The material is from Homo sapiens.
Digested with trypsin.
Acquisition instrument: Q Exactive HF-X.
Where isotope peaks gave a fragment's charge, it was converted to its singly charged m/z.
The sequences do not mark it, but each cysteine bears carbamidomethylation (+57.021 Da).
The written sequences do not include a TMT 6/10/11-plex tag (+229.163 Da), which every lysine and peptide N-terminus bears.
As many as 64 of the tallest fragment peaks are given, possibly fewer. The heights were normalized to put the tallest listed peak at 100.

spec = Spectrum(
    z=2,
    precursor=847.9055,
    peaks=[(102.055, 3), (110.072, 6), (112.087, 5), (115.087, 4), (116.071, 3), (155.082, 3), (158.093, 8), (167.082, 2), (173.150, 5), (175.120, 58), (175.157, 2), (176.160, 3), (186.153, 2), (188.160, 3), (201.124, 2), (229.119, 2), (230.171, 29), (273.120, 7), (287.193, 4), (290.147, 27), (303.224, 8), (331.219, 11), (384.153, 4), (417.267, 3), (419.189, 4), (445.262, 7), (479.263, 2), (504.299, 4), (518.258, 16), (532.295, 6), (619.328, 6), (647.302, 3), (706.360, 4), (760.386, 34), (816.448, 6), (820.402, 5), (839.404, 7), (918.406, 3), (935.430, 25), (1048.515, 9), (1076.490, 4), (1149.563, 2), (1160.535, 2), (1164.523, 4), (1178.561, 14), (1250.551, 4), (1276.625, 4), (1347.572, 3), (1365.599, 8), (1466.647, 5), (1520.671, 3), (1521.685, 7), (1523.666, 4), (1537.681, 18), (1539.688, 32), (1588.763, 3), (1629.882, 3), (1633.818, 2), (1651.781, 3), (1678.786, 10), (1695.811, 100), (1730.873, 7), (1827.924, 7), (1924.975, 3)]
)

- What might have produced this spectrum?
  TNSSSNDLEVEDR (almost certain)

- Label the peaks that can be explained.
  102.055 -> imm E, 112.087 -> imm R-NH3, 158.093 -> y1-NH3, 175.120 -> y1, 201.124 -> internal DL-CO, 229.119 -> internal DL, 230.171 -> cleaved tag, 273.120 -> y2-NH3, 290.147 -> y2, 303.224 -> a1, 331.219 -> b1, 417.267 -> a2, 419.189 -> y3, 445.262 -> b2, 504.299 -> a3, 518.258 -> y4, 532.295 -> b3, 619.328 -> b4, 647.302 -> y5, 706.360 -> b5, 760.386 -> y6, 820.402 -> b6, 918.406 -> b7-NH3, 935.430 -> b7, 1048.515 -> b8, 1076.490 -> y9, 1160.535 -> b9-NH3, 1250.551 -> y11, 1276.625 -> b10, 1347.572 -> y12-NH3

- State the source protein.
  Spindle and kinetochore-associated protein 3 (SKA3, Q8IX90), residues 315 to 327.

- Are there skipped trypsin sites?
  Zero.

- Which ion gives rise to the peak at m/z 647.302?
  mz=647.302; ion=y5; description=the last 5 residues (EVEDR), charge 1+